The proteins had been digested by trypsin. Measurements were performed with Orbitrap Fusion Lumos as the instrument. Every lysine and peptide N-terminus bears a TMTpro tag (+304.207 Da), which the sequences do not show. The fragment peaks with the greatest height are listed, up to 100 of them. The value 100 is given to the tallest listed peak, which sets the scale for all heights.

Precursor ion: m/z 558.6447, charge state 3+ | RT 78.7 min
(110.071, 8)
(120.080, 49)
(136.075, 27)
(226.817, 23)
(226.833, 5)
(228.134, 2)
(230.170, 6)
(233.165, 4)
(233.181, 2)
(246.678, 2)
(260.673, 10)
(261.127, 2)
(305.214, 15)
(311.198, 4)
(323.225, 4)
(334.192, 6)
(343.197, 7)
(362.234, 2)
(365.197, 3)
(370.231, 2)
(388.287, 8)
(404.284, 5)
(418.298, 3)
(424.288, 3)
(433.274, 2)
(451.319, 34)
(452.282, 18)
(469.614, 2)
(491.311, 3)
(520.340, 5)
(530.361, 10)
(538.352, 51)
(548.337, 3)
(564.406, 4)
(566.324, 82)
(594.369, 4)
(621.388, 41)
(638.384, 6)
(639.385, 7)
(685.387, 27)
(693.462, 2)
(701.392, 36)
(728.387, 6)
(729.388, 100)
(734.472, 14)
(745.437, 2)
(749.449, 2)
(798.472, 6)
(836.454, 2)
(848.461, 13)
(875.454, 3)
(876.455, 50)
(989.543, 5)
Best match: FNYFIM[Oxidation]SK
Match probability: 99%
Elemental formula: C67[13C]14H122N12[15N]4O19S | Error: -1.3 ppm | Matched intensity: 81% | Bond coverage: 7 of 7 | Precursor neutral mass: 1672.912 Da | Order taken from the database: none
Explained peaks:
b3	729.388
b2	566.324
y2	538.352
b4	876.455
immonium F	120.080
y3-64	621.388
a3	701.392
y1	451.319
y3	685.387
immonium Y	136.075
b1	452.282
whole tag	305.214
y4-64	734.472
a4	848.461
y2-18^2	260.673
y3^2	343.197
y4	798.472
y3-18^2	334.192
b5	989.543
y2-18	520.340
y3-64^2	311.198
a1	424.288
internal IM[Oxidation]	261.127